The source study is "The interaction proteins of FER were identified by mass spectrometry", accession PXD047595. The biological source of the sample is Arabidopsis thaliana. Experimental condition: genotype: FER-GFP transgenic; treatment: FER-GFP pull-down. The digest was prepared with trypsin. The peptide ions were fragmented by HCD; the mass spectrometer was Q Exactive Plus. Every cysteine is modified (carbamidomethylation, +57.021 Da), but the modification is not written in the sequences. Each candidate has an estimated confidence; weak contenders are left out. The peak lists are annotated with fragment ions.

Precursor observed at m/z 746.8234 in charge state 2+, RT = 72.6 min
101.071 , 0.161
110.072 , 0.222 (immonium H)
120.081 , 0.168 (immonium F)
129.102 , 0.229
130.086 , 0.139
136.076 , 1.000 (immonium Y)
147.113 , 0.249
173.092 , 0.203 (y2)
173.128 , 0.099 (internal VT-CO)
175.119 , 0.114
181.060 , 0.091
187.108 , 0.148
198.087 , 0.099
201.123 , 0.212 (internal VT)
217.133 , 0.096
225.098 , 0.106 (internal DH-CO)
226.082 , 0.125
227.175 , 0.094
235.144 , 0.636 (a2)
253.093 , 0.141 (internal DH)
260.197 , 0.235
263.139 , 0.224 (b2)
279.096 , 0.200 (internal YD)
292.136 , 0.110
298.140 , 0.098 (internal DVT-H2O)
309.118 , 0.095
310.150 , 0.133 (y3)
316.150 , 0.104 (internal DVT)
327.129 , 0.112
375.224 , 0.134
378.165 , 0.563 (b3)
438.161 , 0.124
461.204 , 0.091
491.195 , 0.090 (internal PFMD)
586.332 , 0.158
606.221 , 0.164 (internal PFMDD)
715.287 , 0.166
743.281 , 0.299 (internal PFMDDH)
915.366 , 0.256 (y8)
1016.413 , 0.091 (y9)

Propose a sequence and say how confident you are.
1) VYDVTPFMDDHPG: 0.99

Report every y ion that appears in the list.
y2, y3, y8 and y9.